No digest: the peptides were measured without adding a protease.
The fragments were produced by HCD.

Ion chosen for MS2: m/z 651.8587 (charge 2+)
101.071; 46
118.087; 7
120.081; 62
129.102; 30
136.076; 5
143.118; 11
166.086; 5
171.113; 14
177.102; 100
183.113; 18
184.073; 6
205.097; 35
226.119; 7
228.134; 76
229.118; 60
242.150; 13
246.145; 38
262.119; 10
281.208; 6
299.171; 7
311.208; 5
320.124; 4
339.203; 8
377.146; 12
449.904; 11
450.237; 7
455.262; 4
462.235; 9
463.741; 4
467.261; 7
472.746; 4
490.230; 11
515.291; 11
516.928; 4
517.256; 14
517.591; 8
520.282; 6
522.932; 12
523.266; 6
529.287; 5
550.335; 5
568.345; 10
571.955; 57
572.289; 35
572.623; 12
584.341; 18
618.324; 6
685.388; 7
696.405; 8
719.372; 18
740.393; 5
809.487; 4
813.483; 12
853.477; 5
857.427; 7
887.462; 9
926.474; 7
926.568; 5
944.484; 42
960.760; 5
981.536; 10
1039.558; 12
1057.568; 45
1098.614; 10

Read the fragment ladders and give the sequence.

For precursor m/z 651.8587 and charge 2+: neutral mass 1301.703 Da.

The y ions, taken from the C-terminus, build up from water plus a proton (19.018):
y1 118.087: +99.069 = V
y2 246.145: +128.058 = Q
y 584.341: +338.196 = a gap, left open
y 685.388: +101.047 = T
y 813.483: +128.095 = K
y 926.568: +113.085 = L/I
y 1098.614: +172.046 = possibly D + G
Going from the last y ion to the whole peptide (MH+): 204.10 = possibly F + G

Beginning at a proton (1.007), read the b ions from the N-terminus:
b2 205.097: +204.090 = possibly F + G
b3 262.119: +57.022 = G
b4 377.146: +115.027 = D
b5 490.230: +113.084 = L/I
b6 618.324: +128.094 = K
b7 719.372: +101.048 = T
b9 887.462: +168.090 = possibly A + P
b10 944.484: +57.022 = G
b11 1057.568: +113.084 = L/I
The whole peptide (MH+ - H2O) lies 227.13 above the last b ion, matching possibly A + R, or L/I + N, or Q + V

Result: (204.090 Da)GDLKT(168.090 Da)GLQV, incomplete where a mass is shown. L is written for L/I.

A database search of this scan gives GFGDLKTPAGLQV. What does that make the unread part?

Gap 204.090 -> GF (204.090)
Gap 168.090 -> PA (168.090)
The peptide's calculated mass is 1301.698 Da.

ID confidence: 99%
Marked peaks: imm Q at 101.071, y1 at 118.087, imm F at 120.081, int(GL-CO) at 143.118, int(GL) at 171.113, a2 at 177.102, b2 at 205.097, int(PAG) at 226.119, y2-H2O at 228.134, y2-NH3 at 229.118, int(LQ) at 242.150, y2 at 246.145, b3 at 262.119, int(GLQ) at 299.171, int(FGD) at 320.124, int(PAGL) at 339.203, b4 at 377.146, a5 at 462.235, b10-H2O(2+) at 463.741, int(PAGLQ) at 467.261, b10(2+) at 472.746, b5 at 490.230, b11-H2O(2+) at 520.282, b11(2+) at 529.287, y6 at 584.341, b6 at 618.324, y7 at 685.388, b7 at 719.372, y8 at 813.483, b9 at 887.462, b10-H2O at 926.474, y9 at 926.568, b10 at 944.484, b11-H2O at 1039.558, b11 at 1057.568, y11 at 1098.614